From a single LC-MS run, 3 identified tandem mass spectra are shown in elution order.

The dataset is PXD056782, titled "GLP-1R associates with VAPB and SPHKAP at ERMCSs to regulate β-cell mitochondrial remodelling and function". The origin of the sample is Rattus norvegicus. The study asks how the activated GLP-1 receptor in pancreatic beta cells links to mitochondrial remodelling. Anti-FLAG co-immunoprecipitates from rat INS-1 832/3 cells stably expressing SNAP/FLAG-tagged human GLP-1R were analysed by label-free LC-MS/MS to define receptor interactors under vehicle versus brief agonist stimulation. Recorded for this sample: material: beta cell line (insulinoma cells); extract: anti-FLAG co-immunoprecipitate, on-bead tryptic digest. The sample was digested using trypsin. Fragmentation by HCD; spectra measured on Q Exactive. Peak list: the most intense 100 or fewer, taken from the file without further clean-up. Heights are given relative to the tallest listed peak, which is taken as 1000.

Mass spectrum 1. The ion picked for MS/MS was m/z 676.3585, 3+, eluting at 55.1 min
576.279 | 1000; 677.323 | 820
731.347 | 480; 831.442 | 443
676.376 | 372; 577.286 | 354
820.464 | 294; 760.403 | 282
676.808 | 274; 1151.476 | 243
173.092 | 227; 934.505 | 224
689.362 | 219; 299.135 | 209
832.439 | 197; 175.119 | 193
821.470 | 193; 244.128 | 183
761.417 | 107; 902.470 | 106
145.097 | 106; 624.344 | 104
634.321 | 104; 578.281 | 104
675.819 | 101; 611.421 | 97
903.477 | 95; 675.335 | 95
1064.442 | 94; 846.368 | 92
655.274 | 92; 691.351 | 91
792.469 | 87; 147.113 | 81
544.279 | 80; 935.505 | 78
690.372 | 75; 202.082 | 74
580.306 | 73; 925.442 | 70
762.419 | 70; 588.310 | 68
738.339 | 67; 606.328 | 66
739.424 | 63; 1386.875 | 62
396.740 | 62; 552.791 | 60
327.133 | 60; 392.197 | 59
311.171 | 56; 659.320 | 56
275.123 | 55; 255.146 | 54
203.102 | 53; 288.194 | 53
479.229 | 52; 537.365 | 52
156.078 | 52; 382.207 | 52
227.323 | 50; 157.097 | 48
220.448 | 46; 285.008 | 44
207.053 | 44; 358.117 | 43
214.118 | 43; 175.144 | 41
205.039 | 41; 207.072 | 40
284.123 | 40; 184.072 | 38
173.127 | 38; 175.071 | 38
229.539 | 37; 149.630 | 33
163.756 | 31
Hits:
  ATPRPTPVNSTAAALPSNMK selected as M+3 (confidence 98%)
Elemental formula: C86H146N26O28S | Calculated monoisotopic mass: 2023.0521 Da
Explained peaks: 147.113 -> y1 | 392.197 -> y3 | 479.229 -> y4 | 576.279 -> y5 | 689.362 -> y6 | 760.403 -> y7 | 831.442 -> y8 | 902.470 -> y9 | 173.092 -> b2 | 624.344 -> b6 | 820.464 -> b8 | 934.505 -> b9 | 606.328 -> b6-18 | 552.791 -> b11-18^2 | 588.310 -> b12-18^2 | 145.097 -> a2 | 792.469 -> a8 | 184.072 -> internal NS-18 | 202.082 -> internal NS | 214.118 -> internal VN | 244.128 -> internal TAA | 299.135 -> internal PSN | 311.171 -> internal PVN | 577.286 -> y5 M+1 | 690.372 -> y6 M+1 | 821.470 -> b8 M+1 | 832.439 -> y8 M+1 | 903.477 -> y9 M+1 | 935.505 -> b9 M+1

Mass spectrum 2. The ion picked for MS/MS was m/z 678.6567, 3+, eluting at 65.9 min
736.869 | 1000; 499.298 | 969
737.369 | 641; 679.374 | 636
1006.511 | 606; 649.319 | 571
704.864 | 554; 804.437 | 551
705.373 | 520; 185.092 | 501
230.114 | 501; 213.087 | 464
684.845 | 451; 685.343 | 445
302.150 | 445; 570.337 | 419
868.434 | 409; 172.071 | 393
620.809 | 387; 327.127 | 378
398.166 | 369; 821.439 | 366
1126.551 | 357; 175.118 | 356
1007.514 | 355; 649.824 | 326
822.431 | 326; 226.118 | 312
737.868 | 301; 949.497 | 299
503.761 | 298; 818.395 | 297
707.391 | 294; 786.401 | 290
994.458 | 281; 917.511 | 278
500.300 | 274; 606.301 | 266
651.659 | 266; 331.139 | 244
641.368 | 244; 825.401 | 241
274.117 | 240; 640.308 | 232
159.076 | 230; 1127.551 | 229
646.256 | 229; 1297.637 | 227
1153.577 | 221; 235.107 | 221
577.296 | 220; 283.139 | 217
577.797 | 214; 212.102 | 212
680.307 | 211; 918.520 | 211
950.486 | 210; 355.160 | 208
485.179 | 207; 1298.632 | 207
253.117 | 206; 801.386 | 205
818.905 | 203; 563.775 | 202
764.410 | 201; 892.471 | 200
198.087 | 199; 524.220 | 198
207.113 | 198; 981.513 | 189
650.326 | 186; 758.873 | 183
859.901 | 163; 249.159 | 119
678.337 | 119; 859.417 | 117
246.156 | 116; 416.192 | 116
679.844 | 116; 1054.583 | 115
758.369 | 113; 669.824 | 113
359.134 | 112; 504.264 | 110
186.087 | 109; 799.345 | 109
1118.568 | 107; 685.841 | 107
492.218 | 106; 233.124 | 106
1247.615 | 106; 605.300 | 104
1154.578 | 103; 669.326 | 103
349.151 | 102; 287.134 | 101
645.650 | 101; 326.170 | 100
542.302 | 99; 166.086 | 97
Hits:
  DPNAYPQEHLYVM[+15.9949]VNAR selected as M+1 (confidence 99%)
Elemental formula: C89H133N25O28S | Calculated monoisotopic mass: 2031.9473 Da
Explained peaks: 175.118 -> y1 | 246.156 -> y2 | 606.301 -> y5 | 868.434 -> y7 | 981.513 -> y8 | 1118.568 -> y9 | 1247.615 -> y10 | 736.869 -> y12^2 | 818.395 -> y13^2 | 213.087 -> b2 | 327.127 -> b3 | 398.166 -> b4 | 542.302 -> y5-64 | 641.368 -> y6-64 | 804.437 -> y7-64 | 917.511 -> y8-64 | 704.864 -> y12-64^2 | 786.401 -> y13-64^2 | 185.092 -> a2 | 283.139 -> internal PNA | 349.151 -> internal NAY | 355.160 -> internal PQE | 492.218 -> internal PQEH | 605.300 -> internal PQEHL | 737.369 -> y12^2 M+1 | 737.868 -> y12^2 M+2 | 918.520 -> y8-64 M+1

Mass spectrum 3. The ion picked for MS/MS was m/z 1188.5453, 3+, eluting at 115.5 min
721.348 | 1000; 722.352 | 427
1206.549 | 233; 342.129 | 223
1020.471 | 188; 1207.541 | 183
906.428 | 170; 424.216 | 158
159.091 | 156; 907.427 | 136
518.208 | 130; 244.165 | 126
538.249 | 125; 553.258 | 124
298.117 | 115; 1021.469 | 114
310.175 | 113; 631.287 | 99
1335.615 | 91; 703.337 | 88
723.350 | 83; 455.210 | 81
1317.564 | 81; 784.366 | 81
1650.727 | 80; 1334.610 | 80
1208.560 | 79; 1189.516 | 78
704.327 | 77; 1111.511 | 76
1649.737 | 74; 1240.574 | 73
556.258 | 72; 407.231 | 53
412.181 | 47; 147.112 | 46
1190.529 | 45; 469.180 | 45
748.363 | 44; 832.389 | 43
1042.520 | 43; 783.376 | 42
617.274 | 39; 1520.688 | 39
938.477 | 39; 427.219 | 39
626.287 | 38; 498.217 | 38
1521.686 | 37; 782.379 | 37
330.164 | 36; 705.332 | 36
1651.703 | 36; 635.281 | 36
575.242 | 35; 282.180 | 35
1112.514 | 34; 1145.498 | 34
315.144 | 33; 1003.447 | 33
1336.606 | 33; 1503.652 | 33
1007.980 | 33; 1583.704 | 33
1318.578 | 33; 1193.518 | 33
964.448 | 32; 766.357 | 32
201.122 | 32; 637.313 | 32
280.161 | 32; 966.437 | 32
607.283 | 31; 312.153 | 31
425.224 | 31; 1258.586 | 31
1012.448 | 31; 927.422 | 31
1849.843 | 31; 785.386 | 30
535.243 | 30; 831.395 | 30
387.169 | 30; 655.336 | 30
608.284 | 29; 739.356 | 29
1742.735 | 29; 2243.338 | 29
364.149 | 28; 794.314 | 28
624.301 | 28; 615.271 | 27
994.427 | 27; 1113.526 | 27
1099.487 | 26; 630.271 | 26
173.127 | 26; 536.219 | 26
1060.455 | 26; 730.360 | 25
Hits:
  VSLTCMITDFFPEDITVEWQWNGQPAENYK selected as M+2 (confidence 90%)
Elemental formula: C162H233N37O50S2 | Calculated monoisotopic mass: 3560.6268 Da
Explained peaks: 147.112 -> y1 | 310.175 -> y2 | 424.216 -> y3 | 553.258 -> y4 | 624.301 -> y5 | 721.348 -> y6 | 906.428 -> y8 | 1020.471 -> y9 | 1206.549 -> y10 | 1334.610 -> y11 | 1520.688 -> y12 | 1649.737 -> y13 | 1849.843 -> y15 | 635.281 -> b6 | 748.363 -> b7 | 964.448 -> b9 | 1111.511 -> b10 | 1258.586 -> b11 | 535.243 -> y4-18 | 703.337 -> y6-18 | 704.327 -> y6-17 | 832.389 -> y7-17 | 1003.447 -> y9-17 | 1503.652 -> y12-17 | 282.180 -> b3-18 | 617.274 -> b6-18 | 730.360 -> b7-18 | 1240.574 -> b11-18 | 173.127 -> internal SL-28 | 201.122 -> internal SL | 312.153 -> internal ITD-18 | 315.144 -> internal WQ | 330.164 -> internal ITD | 342.129 -> internal PED | 364.149 -> internal TDF | 412.181 -> internal PAEN | 455.210 -> internal PEDI | 556.258 -> internal PEDIT | 575.242 -> internal PAENY | 159.091 -> imm. W | 425.224 -> y3 M+1 | 705.332 -> y6-17 M+1 | 722.352 -> y6 M+1 | 723.350 -> y6 M+2 | 907.427 -> y8 M+1 | 1021.469 -> y9 M+1 | 1112.514 -> b10 M+1 | 1113.526 -> b10 M+2 | 1335.615 -> y11 M+1 | 1521.686 -> y12 M+1 | 1650.727 -> y13 M+1